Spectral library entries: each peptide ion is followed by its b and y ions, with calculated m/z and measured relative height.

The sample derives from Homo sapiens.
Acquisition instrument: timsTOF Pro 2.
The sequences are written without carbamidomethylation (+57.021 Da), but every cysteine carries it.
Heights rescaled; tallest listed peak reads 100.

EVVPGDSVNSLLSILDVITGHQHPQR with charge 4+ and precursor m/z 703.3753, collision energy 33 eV
229.118 84 b2
328.187 12 b3
400.230 30 y3
401.707 71 y6^2
430.218 71 y7^2
480.742 31 y8^2
537.284 65 y9^2
537.289 66 y4
586.818 54 y10^2
644.331 77 y11^2
665.348 12 y5
700.873 14 y12^2
757.415 41 y13^2
783.388 25 b8
800.931 100 y14^2
802.407 36 y6
857.473 45 y15^2
859.428 28 y7
957.531 55 y17^2
960.476 39 y8
984.463 28 b10
1073.560 12 y9
1073.573 55 b21^2
1097.547 28 b11
1107.603 39 y20^2
1287.655 13 y11
1297.663 16 b13
1410.747 12 b14

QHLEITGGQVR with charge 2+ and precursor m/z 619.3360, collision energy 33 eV
266.125 83 b2
379.209 13 b3
516.289 26 y5
617.337 61 y6
621.336 100 b5
730.421 55 y7
859.463 54 y8
972.547 30 y9

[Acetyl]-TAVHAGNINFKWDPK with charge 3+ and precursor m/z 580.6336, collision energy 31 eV
215.103 24 b2
244.166 100 y2
314.171 18 b3
347.169 35 b7^2
359.193 55 y3
451.230 68 b4
460.733 30 b9^2
522.267 78 b5
524.285 11 y8^2
545.272 48 y4
579.289 34 b6
598.315 16 b11^2
645.336 34 y11^2
673.367 76 y5
693.331 78 b7
713.865 48 y12^2
748.868 43 b13^2
763.399 39 y13^2
806.416 45 b8
920.458 44 b9
934.478 29 y7
1047.562 44 y8
1067.527 47 b10
1195.622 21 b11
1289.664 8 y11

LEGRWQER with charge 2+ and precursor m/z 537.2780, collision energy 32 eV
243.134 77 b2
304.162 39 y2
432.220 68 y3
456.257 100 b4
618.299 59 y4
642.336 14 b5
770.394 99 b6
899.437 62 b7
960.465 16 y7

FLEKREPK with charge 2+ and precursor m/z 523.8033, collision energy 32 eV
244.166 52 y2
261.160 34 b2
373.208 17 y3
529.309 36 y4
657.404 85 y5
674.398 34 b5
786.447 100 y6
803.441 20 b6
899.531 19 y7